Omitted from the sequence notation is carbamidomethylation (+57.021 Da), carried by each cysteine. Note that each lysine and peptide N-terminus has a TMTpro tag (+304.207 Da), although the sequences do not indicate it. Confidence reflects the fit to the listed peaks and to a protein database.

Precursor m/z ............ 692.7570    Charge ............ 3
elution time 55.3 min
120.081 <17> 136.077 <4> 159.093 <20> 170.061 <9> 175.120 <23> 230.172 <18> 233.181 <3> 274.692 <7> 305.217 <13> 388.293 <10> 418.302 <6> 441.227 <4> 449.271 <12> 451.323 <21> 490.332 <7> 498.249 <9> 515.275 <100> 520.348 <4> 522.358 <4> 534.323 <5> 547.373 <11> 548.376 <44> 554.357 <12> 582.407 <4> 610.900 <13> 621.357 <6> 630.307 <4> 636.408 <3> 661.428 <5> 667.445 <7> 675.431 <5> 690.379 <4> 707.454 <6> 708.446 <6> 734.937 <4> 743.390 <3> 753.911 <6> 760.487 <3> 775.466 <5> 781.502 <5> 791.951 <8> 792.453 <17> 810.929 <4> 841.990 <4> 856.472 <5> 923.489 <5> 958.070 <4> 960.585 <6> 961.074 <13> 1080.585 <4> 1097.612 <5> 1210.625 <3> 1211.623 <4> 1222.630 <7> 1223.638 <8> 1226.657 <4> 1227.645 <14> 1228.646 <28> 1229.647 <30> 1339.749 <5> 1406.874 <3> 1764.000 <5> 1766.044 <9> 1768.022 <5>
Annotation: 175.120 -> y(1)+ +R; 515.275 -> y(4)+ +GPW; 630.307 -> y(5)+ +D; 743.390 -> y(6)+ +L; 856.472 -> y(7)+ +L; 1097.612 -> y(9)+ +QL; 1226.657 -> y(10)+ +E; 1339.749 -> y(11)+ +L; 490.332 -> b(3)++ +KLE; 554.357 -> b(4)++ +Q; 610.900 -> b(5)++ +L; 667.445 -> b(6)++ +L; 781.502 -> b(8)++ +LD; 441.227 -> y(3)-NH3+; 498.249 -> y(4)-NH3+; 1080.585 -> y(9)-NH3+; 159.093 -> imm W; 305.217 -> whole tag
Candidate peptides: {"KLEQLLLDGPWR": 0.99}
Molecular formula: C84[13C]14H160N20[15N]4O24
Calculated mass: 2075.2388 Da
Precursor error: +5.0 ppm
Explained intensity: 37%
From protein: Serine/threonine-protein kinase MRCK beta (Cdc42bpb, Q7TT50)
Protein's organism: Mus musculus
Order not fixed by the main ion series: G9-W11

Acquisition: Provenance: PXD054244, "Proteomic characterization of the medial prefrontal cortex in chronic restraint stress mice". Taxonomy: Mus musculus. Recorded for this sample: material: medial prefrontal cortex. Enzyme: trypsin. Acquired on Orbitrap Fusion Lumos.